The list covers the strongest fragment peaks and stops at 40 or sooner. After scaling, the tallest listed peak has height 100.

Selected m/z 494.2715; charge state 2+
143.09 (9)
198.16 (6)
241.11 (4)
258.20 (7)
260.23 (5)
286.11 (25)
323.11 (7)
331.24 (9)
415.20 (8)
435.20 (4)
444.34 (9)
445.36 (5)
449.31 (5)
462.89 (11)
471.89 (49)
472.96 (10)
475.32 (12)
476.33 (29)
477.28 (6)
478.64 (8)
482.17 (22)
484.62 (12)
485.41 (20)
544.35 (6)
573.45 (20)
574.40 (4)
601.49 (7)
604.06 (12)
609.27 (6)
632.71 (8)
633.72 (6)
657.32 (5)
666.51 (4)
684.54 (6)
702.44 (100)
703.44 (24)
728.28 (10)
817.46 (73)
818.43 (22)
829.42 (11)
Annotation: 260.23: y2 | 331.24: y3 | 444.34: y4 | 573.45: y5 | 702.44: y6 | 286.11: b2 | 415.20: b3 | 544.35: b4 | 657.32: b5 | 728.28: b6 | 684.54: y6-H2O | 258.20: a2 | 485.41: precursor-H2O²⁺ | 574.40: y5 iso1 | 703.44: y6 iso1
Ranking:
- ID(+57.02)EELALK, 0.55
Neutral mass: 986.528 Da

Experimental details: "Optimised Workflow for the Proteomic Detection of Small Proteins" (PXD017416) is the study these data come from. The analysed material came from Bacillus subtilis subsp. subtilis str. 168. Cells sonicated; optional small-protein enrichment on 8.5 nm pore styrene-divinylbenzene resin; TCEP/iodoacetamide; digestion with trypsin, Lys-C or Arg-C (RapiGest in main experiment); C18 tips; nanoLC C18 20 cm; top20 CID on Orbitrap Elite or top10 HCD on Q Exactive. Sample details: strain: 168 trp+; material: cells (intracellular proteins); extract: Lys-C digest; method: LTQ Orbitrap Elite, CID. Proteins were proteolysed with trypsin. Ions fragmented via CID. The fragment scans are low resolution (about ±0.5 m/z).